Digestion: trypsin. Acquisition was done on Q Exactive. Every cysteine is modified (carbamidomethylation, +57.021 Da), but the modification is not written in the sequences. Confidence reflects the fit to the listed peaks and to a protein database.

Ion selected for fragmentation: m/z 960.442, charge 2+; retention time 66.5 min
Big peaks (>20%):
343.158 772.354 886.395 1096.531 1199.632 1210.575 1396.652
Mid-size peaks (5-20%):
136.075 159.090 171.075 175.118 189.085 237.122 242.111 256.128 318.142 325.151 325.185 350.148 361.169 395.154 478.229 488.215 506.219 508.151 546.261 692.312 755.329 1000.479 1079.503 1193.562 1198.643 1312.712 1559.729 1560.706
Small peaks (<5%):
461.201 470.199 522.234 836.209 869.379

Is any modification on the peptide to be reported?
No, nothing to report.

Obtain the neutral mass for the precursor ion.
1918.869 Da, found by subtracting 1.00728 from the m/z and multiplying the difference by 2.

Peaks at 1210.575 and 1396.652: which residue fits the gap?
Gap of 186.077 observed, consistent with residue mass 186.079 for tryptophan (W).

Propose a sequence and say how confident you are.
STATYWNPLNPENQER - 99%

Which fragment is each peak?
175.118  y1
546.261  y4
772.354  y6
886.395  y7
1096.531  y9
1210.575  y10
1396.652  y11
1559.729  y12
189.085  b2
361.169  b4
755.329  y6-NH3
1079.503  y9-NH3
171.075  b2-H2O
242.111  b3-H2O
343.158  b4-H2O
506.219  b5-H2O
325.185  internal NPL
350.148  internal YW
522.234  internal ATYW
136.075  Y immonium
159.090  W immonium

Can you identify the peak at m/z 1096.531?
It is y9 at m/z 1096.531: the last 9 residues (PLNPENQER), charge 1+.